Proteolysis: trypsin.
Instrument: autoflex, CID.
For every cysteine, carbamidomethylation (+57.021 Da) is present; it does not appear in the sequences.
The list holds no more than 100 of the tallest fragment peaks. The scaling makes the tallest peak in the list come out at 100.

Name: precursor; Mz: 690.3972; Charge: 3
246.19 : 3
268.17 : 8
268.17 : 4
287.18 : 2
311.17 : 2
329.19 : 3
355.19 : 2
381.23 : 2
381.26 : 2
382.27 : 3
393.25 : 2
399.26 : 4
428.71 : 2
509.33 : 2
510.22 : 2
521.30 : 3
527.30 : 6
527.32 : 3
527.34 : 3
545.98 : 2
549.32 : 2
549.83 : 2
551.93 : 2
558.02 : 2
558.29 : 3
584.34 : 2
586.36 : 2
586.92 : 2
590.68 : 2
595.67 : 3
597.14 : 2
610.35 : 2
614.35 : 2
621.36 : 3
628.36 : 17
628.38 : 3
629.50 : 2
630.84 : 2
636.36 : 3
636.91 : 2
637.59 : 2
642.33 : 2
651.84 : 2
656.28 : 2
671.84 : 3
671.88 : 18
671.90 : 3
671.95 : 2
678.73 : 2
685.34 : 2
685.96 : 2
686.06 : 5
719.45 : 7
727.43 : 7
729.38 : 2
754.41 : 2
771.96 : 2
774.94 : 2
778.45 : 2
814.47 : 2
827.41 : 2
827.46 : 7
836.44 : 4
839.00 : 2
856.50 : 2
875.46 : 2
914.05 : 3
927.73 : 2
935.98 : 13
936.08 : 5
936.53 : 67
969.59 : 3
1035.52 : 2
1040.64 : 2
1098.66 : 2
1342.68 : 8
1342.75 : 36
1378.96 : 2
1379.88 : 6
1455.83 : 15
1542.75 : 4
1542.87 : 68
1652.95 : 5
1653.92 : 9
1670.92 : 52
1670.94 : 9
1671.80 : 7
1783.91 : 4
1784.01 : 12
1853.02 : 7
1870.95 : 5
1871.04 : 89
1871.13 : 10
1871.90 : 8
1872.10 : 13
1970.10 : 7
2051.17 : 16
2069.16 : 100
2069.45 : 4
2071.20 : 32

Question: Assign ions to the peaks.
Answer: y3 at 393.25, y5 at 521.30, y7 at 719.45, y8 at 856.50, y9 at 969.59, y11++ at 549.32, y13++ at 628.36, y14 at 1342.75, y14++ at 671.88, y15 at 1455.83, y16 at 1542.87, y17 at 1670.92, y18 at 1784.01, y19 at 1871.04, y20 at 1970.10, b4 at 399.26, b5 at 527.32, b6 at 614.35, b7 at 727.43, b8 at 814.47, b16++ at 774.94, y17-NH3 at 1653.92, y17-NH3++ at 827.46, y19-H2O at 1853.02, b3-H2O at 268.17, parent at 2069.16

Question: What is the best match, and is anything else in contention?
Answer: VVSIQSLSGTGALHVVGAFVK
Conf.: confident, 99%

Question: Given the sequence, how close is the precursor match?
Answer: The mass error is +0.8 ppm, as the calculated m/z is 690.3966.

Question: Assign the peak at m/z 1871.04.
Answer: The peak at m/z 1871.04 is assigned to y19, which represents the last 19 residues (SIQSLSGTGALHVVGAFVK), charge 1+.

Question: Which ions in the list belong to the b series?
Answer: b4, b5, b6, b7, b8 and b16.